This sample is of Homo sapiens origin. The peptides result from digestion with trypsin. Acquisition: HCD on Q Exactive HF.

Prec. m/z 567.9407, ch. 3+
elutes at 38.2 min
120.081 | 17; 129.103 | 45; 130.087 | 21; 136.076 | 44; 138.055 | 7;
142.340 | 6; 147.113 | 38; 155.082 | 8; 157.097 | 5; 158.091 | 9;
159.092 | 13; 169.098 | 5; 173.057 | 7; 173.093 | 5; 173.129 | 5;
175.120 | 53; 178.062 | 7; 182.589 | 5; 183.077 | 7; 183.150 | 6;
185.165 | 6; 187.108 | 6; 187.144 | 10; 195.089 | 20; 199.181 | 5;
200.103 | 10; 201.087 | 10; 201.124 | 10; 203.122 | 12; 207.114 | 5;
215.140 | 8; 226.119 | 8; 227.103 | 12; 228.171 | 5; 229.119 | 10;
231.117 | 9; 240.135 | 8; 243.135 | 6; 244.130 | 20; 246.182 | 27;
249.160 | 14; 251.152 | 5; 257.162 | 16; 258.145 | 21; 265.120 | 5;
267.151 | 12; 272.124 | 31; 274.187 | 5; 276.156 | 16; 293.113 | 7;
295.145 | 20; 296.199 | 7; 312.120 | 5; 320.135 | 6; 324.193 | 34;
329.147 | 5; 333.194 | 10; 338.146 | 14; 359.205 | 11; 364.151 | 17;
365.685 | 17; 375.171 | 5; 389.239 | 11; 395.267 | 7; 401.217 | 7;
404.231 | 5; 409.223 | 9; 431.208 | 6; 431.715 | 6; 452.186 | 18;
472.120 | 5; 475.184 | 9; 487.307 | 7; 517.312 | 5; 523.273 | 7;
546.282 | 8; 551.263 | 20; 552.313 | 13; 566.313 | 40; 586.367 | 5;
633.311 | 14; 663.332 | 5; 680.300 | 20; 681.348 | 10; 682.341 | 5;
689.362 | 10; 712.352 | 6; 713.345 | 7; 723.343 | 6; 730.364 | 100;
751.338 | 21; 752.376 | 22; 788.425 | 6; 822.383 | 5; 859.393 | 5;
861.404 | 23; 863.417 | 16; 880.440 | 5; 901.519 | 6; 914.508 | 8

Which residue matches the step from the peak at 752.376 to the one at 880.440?
A residue mass of 128.059, that of glutamine (Q), matches the observed gap of 128.064.

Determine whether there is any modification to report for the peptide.
Yes, report methylation on E3.

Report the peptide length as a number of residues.
Number of residues: 15.

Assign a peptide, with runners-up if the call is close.
GHE[Methyl]NVEAAQAEYIEK
Confidence in the match: 90%

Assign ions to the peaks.
129.103 is y1-H2O, 130.087 is y1-NH3, 136.076 is immonium Y, 147.113 is y1, 195.089 is b2, 258.145 is y2-H2O, 272.124 is internal EAA, 276.156 is y2, 320.135 is b3-H2O, 329.147 is internal QAE, 338.146 is b3, 364.151 is internal AEY, 389.239 is y3, 431.715 is y7-H2O++, 452.186 is b4, 551.263 is b5, 552.313 is y4, 663.332 is y5-H2O, 680.300 is b6, 681.348 is y5, 723.343 is a7, 751.338 is b7, 752.376 is y6, 822.383 is b8, 863.417 is y7-NH3, 880.440 is y7

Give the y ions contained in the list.
y1, y2, y3, y4, y5, y6 and y7.

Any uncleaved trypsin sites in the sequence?
Zero.